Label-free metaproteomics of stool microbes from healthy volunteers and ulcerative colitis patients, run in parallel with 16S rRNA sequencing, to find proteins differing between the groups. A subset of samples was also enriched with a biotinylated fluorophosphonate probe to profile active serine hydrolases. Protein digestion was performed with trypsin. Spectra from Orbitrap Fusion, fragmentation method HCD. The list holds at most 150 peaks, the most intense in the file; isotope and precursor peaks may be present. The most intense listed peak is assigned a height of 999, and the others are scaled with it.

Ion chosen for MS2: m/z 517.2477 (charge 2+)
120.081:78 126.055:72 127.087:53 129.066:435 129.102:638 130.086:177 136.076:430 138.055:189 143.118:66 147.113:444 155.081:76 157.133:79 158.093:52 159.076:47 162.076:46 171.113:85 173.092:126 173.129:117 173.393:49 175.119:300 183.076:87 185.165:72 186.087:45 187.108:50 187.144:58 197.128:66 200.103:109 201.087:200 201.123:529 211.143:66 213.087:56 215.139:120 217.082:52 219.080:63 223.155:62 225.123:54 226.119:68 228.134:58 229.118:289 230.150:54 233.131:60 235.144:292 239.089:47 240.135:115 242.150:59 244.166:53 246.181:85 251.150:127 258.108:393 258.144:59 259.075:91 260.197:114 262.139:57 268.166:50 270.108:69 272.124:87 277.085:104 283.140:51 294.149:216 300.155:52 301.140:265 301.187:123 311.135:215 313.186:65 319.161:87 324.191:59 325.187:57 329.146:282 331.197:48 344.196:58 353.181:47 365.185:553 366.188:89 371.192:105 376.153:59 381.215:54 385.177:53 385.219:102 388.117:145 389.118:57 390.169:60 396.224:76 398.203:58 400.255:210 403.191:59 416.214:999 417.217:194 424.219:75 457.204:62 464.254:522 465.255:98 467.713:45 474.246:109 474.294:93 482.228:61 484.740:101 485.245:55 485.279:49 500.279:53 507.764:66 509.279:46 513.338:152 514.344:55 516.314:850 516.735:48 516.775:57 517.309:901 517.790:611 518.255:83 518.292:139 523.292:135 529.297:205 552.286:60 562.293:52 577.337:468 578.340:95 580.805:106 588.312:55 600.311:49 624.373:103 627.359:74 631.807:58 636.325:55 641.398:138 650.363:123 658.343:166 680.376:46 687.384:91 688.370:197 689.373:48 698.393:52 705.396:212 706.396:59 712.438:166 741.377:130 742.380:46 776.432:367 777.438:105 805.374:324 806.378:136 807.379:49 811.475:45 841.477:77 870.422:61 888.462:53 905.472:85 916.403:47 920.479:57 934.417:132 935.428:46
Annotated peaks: 129.10 = y(1)-H2O | 130.09 = y(1)-NH3 | 147.11 = y(1) | 201.12 = a(2) | 229.12 = b(2) | 262.14 = y(2) | 268.17 = internal-LPG | 270.11 = internal-PGD | 319.16 = y(3) | 371.19 = y(7)-CH4SO++ | 376.15 = b(3) | 390.17 = internal-M[Oxidation]EL | 398.20 = y(4)-H2O | 403.19 = y(7)++ | 416.21 = y(4) | 417.22 = y(4) isotope | 467.71 = y(8)++ | 485.25 = parent-CH4SO++ | 529.30 = y(5) | 658.34 = y(6) | 741.38 = y(7)-CH4SO | 742.38 = y(7)-CH4SO isotope | 805.37 = y(7) | 806.38 = y(7) isotope | 807.38 = y(7) 2nd isotope | 870.42 = y(8)-CH4SO | 916.40 = y(8)-H2O | 934.42 = y(8) | 935.43 = y(8) isotope
Possible sequences: {"VEM[Oxidation]ELPGDK": "99%"}
Formula: C43H72N10O17S
Monoisotopic mass: 1032.4798 Da
Error: +1.0 ppm
Intensity explained: 25%
Residues whose order the peaks leave open: none
Further peaks fit a co-eluting peptide: GAEAQIVAM[Oxidation]K (2+), giving 129.07 = b(2) | 258.11 = b(3) | 294.15 = y(2) | 329.15 = b(4) | 365.19 = y(3) | 457.20 = b(5) | 464.25 = y(4) | 577.34 = y(5) | 705.40 = y(6) | 776.43 = y(7) | 905.47 = y(8)